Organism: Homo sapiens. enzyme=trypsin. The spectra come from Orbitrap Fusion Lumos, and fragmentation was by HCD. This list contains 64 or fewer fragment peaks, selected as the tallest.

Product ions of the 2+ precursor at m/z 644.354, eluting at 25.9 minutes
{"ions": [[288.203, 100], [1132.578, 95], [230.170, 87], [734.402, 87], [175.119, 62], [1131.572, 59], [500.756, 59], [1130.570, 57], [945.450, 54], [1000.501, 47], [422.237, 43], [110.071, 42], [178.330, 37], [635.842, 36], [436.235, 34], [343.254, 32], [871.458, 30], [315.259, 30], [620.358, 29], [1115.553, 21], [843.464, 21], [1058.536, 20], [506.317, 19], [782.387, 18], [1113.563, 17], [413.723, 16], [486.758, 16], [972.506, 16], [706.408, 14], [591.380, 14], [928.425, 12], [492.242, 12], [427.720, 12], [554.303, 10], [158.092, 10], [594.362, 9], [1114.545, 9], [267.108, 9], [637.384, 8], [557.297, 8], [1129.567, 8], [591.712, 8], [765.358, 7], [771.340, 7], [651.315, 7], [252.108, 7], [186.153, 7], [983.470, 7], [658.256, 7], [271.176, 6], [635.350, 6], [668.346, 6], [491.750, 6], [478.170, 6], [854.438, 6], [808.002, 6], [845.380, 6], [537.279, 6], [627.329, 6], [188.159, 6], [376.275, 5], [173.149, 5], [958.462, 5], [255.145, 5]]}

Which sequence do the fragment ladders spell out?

The precursor's neutral mass is 1286.693 Da, given m/z 644.354 and charge 2+.

y ions, from the C-terminus, starting at water plus a proton (19.018):
y1 175.119: +156.101 = R
y2 288.203: +113.084 = L/I
y4 554.303: +266.100 = a gap that may be E + H (this step gives no order)
y5 668.346: +114.043 = N
y6 782.387: +114.041 = N
y7 945.450: +163.063 = Y
How far from the last y ion to MH+? 342.25 = L/I with the terminal +229.16

With a proton (1.007) as the starting point, the b ladder from the N-terminus reads:
b1 343.254: +342.247 = L/I with the terminal +229.16
b2 506.317: +163.063 = Y
b3 620.358: +114.041 = N
b4 734.402: +114.044 = N
b5 871.458: +137.056 = H
b6 1000.501: +129.043 = E
Interval from the last b ion to the full peptide (MH+ less H2O): 269.19 = a gap that may be L/I + R (this step gives no order)

matched_peptide = (tmt)-LYNNHEIR; calculated_mass = 1286.693 Da. The masses do not tell L from I, so that choice is not read from the ladders.

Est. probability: 99%
Assignments:
* 175.119 = y1
* 288.203 = y2
* 554.303 = y4
* 668.346 = y5
* 782.387 = y6
* 945.450 = y7
* 343.254 = b1
* 506.317 = b2
* 620.358 = b3
* 734.402 = b4
* 871.458 = b5
* 436.235 = b5^2
* 1000.501 = b6
* 500.756 = b6^2
* 557.297 = b7^2
* 158.092 = y1-17
* 271.176 = y2-17
* 537.279 = y4-17
* 651.315 = y5-17
* 765.358 = y6-17
* 928.425 = y7-17
* 854.438 = b5-17
* 427.720 = b5-17^2
* 983.470 = b6-17
* 491.750 = b6-18^2
* 492.242 = b6-17^2
* 315.259 = a1
* 706.408 = a4
* 843.464 = a5
* 972.506 = a6
* 635.350 = precursor-18^2
* 635.842 = precursor-17^2
* 252.108 = NH internal
* 267.108 = HE internal
* 110.071 = immonium H
* 230.170 = whole tag